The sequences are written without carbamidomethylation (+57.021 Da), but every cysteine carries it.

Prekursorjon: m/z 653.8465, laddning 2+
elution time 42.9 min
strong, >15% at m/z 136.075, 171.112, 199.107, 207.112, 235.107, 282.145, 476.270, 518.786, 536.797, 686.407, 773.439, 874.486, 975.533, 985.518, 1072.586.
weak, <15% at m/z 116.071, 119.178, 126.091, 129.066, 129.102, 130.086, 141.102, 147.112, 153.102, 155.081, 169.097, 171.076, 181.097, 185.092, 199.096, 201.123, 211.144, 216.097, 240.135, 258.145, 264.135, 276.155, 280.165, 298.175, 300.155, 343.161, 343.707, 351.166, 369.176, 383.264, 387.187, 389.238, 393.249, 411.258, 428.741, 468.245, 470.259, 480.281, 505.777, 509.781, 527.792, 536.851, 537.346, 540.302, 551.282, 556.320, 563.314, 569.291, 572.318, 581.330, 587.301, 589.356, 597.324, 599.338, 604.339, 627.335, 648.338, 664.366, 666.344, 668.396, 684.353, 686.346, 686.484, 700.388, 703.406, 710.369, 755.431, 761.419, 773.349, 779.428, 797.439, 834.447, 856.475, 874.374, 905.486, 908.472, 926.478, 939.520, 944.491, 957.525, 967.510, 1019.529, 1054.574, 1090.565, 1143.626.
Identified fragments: 147.11 is y1 +K, 276.16 is y2 +E, 389.24 is y3 +I, 476.27 is y4 +S, 589.36 is y5 +L, 686.41 is y6 +P, 343.71 is y6 2+, 773.44 is y7 +S, 874.49 is y8 +T, 975.53 is y9 +T, 1072.59 is y10 +P, 536.80 is y10 2+, 1143.63 is y11 +A, 572.32 is y11 2+, 235.11 is b2 +YA, 129.10 is y1-H2O, 130.09 is y1-NH3, 258.15 is y2-H2O, 668.40 is y6-H2O, 755.43 is y7-H2O, 856.48 is y8-H2O, 428.74 is y8-H2O 2+, 957.53 is y9-H2O, 1054.57 is y10-H2O, 527.79 is y10-H2O 2+, 563.31 is y11-H2O 2+, 207.11 is a2, 141.10 is int AP-CO, 169.10 is int AP, 171.11 is int PT-CO, 181.10 is int PT-H2O, 185.09 is int SP, 199.11 is int PT, 201.12 is int LS, 211.14 is int PL, 280.17 is int SPL-H2O, 282.15 is int PTT-H2O, 298.18 is int SPL, 300.16 is int PTT, 387.19 is int PTTS, 411.26 is int PLSI, 540.30 is int PLSIE, 597.32 is int PTTSPL, 136.08 is imm. Y
Best candidate: YAPTTSPLSIEK
Posterior probability: 90%
Lower-ranked matches: YAPTTSPISIEK, probability 10%
The I/L forms fit the peaks equally well.
Modifications: none
Precursor error: -2.4 ppm
Explained intensity: 81%
Backbone bonds with an ion: 11 of 11
Neutral mass: 1305.678 Da
Probably co-isolated: TNANAMVSTLAGR, charge 2, m/z 653.33; its peaks: 216.10 is b2, 604.34 is y6, 703.41 is y7, 834.45 is y8, 905.49 is y9, 1019.53 is y10, 1090.57 is y11

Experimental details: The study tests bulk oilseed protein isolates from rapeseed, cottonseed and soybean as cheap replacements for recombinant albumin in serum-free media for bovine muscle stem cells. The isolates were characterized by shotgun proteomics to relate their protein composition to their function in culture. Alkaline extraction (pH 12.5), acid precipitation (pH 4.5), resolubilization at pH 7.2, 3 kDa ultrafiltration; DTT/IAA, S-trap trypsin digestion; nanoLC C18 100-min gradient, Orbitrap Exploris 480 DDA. Conditions of this sample: organism: Brassica napus; material: rapeseed protein isolate; extract: alkaline extraction, acid precipitation, soluble at pH 7.2, ultrafiltration 3 kDa. Cleavage enzyme: trypsin. The instrument in this experiment was Orbitrap Exploris 480; ions were fragmented by HCD.